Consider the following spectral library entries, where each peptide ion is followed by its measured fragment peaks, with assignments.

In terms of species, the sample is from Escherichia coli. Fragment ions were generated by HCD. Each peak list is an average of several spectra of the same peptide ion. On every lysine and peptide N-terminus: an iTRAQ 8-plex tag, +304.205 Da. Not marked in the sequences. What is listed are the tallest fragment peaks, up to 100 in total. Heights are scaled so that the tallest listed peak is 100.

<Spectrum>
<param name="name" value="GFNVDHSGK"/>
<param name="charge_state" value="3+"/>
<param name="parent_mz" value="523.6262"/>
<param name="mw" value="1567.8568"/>
<mz_array>101.089 105.096 110.072 129.103 130.070 130.087 132.069 139.088 141.094 141.104 143.101 143.111 145.101 145.111 147.109 149.117 153.110 156.078 157.098 159.105 161.112 163.099 163.112 165.119 166.103 169.098 175.120 177.104 179.094 180.078 183.114 186.125 187.091 188.112 188.152 201.185 203.185 205.099 205.192 207.089 214.120 219.195 221.196 223.202 225.100 235.084 236.068 253.095 262.122 262.153 290.155 305.212 312.178 319.143 323.223 357.715 359.177 362.234 366.720 376.250 377.186 406.716 415.228 424.234 428.228 451.319 464.757 465.251 473.759 475.318 481.309 487.756 508.341 509.297 514.250 517.280 517.625 525.315 531.275 577.362 595.373 622.345 623.347 623.831 632.839 633.342 694.424 704.883 714.415 722.417 732.434 820.417 837.445 847.458 1264.660</mz_array>
<intensity_array>2 1 100 2 1 1 1 5 4 6 8 2 9 5 7 5 2 3 4 3 6 3 7 4 5 2 3 1 1 1 2 2 2 2 1 30 7 1 10 2 1 23 6 6 9 1 3 7 2 7 2 7 1 2 7 6 1 16 6 2 2 1 1 1 1 7 2 1 3 1 6 5 15 10 1 1 4 3 1 2 22 1 24 2 2 2 3 2 2 5 4 1 24 3 1</intensity_array>
<label>"" "" "imm. H" "" "" "" "" "" "" "" "" "" "" "" "" "" "" "" "" "" "" "" "" "" "" "" "" "" "" "" "" "internal NV-CO" "" "" "" "" "" "" "" "internal HS-H2O" "internal NV" "" "" "" "internal HS" "" "" "internal DH" "internal FN" "" "" "tag ion" "" "" "" "y4-H2O²⁺" "" "b1" "y4²⁺" "" "" "" "y5-H2O²⁺" "y5²⁺" "" "y1" "" "y6-NH3²⁺" "" "" "a2" "b6²⁺" "y2" "" "" "" "p-H2O³⁺" "" "b7²⁺" "y3-H2O" "y3" "" "b3" "" "" "" "a4" "" "y4-H2O" "b4" "y4" "b5-NH3" "b5" "y5" ""</label>
</Spectrum>
Confidence: high